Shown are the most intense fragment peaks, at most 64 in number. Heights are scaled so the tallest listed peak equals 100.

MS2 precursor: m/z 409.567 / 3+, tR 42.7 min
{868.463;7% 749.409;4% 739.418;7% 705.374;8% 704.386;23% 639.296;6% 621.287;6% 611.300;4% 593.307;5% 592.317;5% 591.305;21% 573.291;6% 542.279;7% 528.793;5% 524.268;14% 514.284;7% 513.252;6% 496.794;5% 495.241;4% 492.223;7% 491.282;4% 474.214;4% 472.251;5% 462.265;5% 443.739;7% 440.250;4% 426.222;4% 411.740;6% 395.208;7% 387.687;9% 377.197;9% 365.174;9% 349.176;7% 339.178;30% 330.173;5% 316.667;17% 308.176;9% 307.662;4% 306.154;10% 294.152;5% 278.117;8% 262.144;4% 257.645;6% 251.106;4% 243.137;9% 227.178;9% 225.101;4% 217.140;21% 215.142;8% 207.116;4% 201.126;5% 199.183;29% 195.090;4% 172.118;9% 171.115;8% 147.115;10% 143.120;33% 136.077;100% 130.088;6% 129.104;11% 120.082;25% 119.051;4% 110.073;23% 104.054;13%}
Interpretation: AVIGHGWLVM(ox)K, probability 0.99
Chemical formula: C57H91N15O13S
Bonds covered: 6 of 10
Species: Leuconostoc gelidum
Measured neutral mass: 1225.679 Da
Residues whose order the peaks leave open: A1-V2, G6-V9
Interpreted peaks:
mz,ion
147.115,y1+
294.152,y2+
749.409,y6+
443.739,y7++
472.251,y8++
528.793,y9++
171.115,b2+
129.104,y1-H2O+
130.088,y1-NH3+
411.740,y7-CH4SO++
440.250,y8-CH4SO++
496.794,y9-CH4SO++
143.120,a2+
104.054,imm M
110.073,imm H

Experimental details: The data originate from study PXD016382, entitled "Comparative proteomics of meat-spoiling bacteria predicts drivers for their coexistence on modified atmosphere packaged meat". The sample: material: bacterial cells; medium: meat simulation medium; time: exponential growth phase. The digestion used trypsin. Which instrument and fragmentation? Q Exactive HF-X and HCD.